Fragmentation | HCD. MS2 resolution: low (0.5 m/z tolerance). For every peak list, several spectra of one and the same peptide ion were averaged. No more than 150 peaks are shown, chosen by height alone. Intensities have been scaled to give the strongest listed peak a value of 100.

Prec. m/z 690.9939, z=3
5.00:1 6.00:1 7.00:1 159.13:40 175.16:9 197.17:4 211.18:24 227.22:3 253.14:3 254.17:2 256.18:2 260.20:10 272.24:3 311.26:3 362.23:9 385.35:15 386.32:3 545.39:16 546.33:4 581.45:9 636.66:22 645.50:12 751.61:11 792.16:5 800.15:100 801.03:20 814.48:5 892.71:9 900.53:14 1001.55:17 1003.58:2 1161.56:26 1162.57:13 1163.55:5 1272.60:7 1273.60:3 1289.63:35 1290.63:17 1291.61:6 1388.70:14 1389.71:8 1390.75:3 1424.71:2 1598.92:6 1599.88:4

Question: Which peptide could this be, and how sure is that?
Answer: WTGQPLVQC[Carbamidomethyl]TSHMC[Carbamidomethyl]PIR - 0.99

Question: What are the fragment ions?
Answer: 159.13 -> imm(W) | 175.16 -> y1 | 260.20 -> a2 | 385.35 -> y3 | 386.32 -> y3 M+1 | 545.39 -> y4 | 546.33 -> y4 M+1 | 581.45 -> y9 2+ | 636.66 -> y10-H2O 2+ or y10-NH3 2+ | 645.50 -> y10 2+ | 751.61 -> y12 2+ | 800.15 -> y13 2+ | 892.71 -> y15 2+ or b15 2+ | 900.53 -> y7 | 1001.55 -> y8 | 1161.56 -> y9 | 1162.57 -> y9 M+1 | 1272.60 -> y10-NH3 | 1273.60 -> y10-NH3 M+1 | 1289.63 -> y10 | 1290.63 -> y10 M+1 | 1388.70 -> y11 | 1389.71 -> y11 M+1 | 1598.92 -> y13 | 1599.88 -> y13 M+1

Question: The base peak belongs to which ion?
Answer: m/z 800.15 is due to y13 2+, that is, the last 13 residues (PLVQCTSHMCPIR), charge 2+.

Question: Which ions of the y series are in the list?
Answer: y1, y3, y4, y7, y8, y9, y10, y11, y12 and y13.

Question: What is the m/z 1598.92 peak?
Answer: Assignment for m/z 1598.92: y13, i.e. the last 13 residues (PLVQCTSHMCPIR), charge 1+.